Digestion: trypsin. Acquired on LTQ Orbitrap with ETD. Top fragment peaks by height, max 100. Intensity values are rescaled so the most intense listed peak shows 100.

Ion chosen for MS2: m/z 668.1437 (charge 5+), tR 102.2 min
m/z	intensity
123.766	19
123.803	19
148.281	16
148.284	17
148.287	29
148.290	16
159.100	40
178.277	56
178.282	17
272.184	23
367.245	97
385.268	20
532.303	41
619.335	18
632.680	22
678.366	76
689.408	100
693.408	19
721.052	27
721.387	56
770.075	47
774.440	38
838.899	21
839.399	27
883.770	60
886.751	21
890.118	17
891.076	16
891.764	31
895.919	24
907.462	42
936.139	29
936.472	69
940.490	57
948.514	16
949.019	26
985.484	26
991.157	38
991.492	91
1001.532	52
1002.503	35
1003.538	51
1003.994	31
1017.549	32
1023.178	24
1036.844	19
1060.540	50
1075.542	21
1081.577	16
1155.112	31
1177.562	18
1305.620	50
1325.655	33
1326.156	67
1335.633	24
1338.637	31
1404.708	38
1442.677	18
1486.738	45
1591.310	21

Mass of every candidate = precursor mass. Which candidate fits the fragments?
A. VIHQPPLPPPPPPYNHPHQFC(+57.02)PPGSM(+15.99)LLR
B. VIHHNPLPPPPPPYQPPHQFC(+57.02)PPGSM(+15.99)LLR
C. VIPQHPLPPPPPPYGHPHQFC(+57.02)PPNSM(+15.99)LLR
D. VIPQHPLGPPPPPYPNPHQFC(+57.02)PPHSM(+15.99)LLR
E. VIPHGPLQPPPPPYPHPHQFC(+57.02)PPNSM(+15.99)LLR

Choose A, VIHQPPLPPPPPPYNHPHQFC(+57.02)PPGSM(+15.99)LLR.

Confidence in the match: very high
Annotated peaks:
689.408	c_6
367.245	c_3
991.492	z_26 3+ isotope
678.366	c_18 3+
936.472	c_25 3+ isotope
883.770	z_23 3+
721.387	c_19 3+ isotope
1305.620	z_11
1060.540	c_28 3+
770.075	c_20 3+
532.303	z_4
159.100	z_1
991.157	z_26 3+
774.440	c_14 2+
936.139	c_25 3+
721.052	c_19 3+
839.399	z_14 2+ isotope
949.019	c_17 2+ isotope
895.919	z_15 2+
272.184	z_2
632.680	c_17 3+
838.899	z_14 2+
385.268	z_3
1036.844	z_27 3+
619.335	z_5
1442.677	z_12
1177.562	z_10
948.514	c_17 2+